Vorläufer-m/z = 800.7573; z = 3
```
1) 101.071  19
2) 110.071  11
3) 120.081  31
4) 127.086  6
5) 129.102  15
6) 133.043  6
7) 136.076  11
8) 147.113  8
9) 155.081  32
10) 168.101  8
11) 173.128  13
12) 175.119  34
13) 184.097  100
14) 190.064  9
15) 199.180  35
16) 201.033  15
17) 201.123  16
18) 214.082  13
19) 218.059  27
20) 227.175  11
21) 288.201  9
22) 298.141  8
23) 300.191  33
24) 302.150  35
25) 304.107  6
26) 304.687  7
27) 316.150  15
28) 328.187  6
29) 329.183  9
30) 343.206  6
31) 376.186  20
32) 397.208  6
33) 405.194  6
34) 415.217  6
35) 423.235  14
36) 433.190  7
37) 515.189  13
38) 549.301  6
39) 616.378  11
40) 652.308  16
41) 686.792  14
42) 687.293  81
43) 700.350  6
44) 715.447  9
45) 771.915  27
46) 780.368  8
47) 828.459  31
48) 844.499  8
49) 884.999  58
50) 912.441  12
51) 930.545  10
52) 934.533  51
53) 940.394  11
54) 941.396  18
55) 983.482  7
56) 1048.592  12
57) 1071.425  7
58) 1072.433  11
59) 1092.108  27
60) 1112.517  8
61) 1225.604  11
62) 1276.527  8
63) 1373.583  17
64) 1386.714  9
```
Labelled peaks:
mz,ion
175.119,y1
288.201,y2
616.378,y5
715.447,y6
1386.714,y12
771.915,y13++
828.459,y14++
884.999,y15++
934.533,y16++
1048.592,y17++
1092.108,y18++
218.059,b2
515.189,b4-H2O
190.064,a2
298.141,int EVS-H2O
316.150,int EVS
329.183,int SQI
397.208,int SK(succ)V-H2O
415.217,int SK(succ)V
101.071,imm Q
133.043,imm C(cam)
Top hit: GC(cam)SK(succ)VLLRPQTSEEVSQILR (0.99)
Modified residues: carbamidomethylation on C2 and succinylation on K4
Molecular formula: C101H174N30O35S
Calculated mass: 2399.2479 Da
Mass error: +0.9 ppm
Explained intensity: 35%
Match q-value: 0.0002
Source protein: D-2-hydroxyglutarate dehydrogenase, mitochondrial (D2hgdh, Q8CIM3)
Location: 112-131
Precursor neutral mass: 2399.250 Da
Probably mixed in: IIPGFMC(cam)QGGDFTR, charge 2, m/z 799.88; its peaks: b2 227.175, y3 423.235, y6 652.308, y7 780.368, y8 940.394

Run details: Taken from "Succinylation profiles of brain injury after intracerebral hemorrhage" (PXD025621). The sample under study is from Mus musculus. Brain tissue lysed in urea buffer with nicotinamide and trichostatin A, trypsin-digested, succinyllysine peptides enriched with antibody beads, C18 ZipTip desalting; EASY-nLC 1200 reverse-phase gradient, Q Exactive HF(-X) data-dependent HCD, label-free quantification. Sample conditions: strain: C57BL/6; material: brain tissue; treatment: sham (saline injection); time: 3 days after surgery; extract: succinyllysine-enriched peptides. Digest: trypsin. MS/MS on Q Exactive HF, fragmentation by HCD.